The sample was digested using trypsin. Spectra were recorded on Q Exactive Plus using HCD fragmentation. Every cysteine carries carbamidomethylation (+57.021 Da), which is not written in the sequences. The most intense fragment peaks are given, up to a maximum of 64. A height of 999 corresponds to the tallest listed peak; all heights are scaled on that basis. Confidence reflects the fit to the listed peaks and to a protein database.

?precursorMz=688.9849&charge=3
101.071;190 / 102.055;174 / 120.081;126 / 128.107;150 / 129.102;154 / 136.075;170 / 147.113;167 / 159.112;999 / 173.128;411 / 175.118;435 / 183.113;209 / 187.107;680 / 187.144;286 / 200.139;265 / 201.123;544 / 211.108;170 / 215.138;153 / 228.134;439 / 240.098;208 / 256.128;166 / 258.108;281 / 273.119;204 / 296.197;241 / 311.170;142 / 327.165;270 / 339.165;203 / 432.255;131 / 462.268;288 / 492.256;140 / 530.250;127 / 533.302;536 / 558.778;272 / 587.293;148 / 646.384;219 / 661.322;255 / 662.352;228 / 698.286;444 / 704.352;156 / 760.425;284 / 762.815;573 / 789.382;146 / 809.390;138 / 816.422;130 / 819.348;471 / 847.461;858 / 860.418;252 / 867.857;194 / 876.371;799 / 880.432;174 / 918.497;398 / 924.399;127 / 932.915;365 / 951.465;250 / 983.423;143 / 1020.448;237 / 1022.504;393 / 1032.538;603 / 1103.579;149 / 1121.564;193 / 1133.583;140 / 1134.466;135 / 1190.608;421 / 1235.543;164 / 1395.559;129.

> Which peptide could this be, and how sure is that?
VTINLECTNCAQNDEKR
Chance of being right: 0.99
Not ruled out: nothing close

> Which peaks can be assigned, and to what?
| m/z | ion |
|---|---|
| 101.071 | Imm-Q |
| 102.055 | Imm-E |
| 173.128 | a2 |
| 175.118 | y1 |
| 183.113 | b2-H2O |
| 201.123 | b2 |
| 296.197 | b3-H2O |
| 432.255 | y3 |
| 530.250 | y4-NH3 |
| 661.322 | y5 |
| 698.286 | y11^2+ |
| 762.815 | y12^2+ |
| 789.382 | y6 |
| 819.348 | y13^2+ |
| 860.418 | y7 |
| 867.857 | y14-NH3^2+ |
| 876.371 | y14^2+ |
| 924.399 | y15-NH3^2+ |
| 932.915 | y15^2+ |
| 983.423 | y16^2+ |
| 1020.448 | y8 |
| 1235.543 | y10 |
| 1395.559 | y11 |
Likely interfering peptide: SVSANASNIASTVR, charge 2, m/z 688.86; its peaks: b2 187.107, y4 462.268, y5 533.302, y6 646.384, y7 760.425, y8 847.461, y9 918.497, y10 1032.538, y11 1103.579, y12 1190.608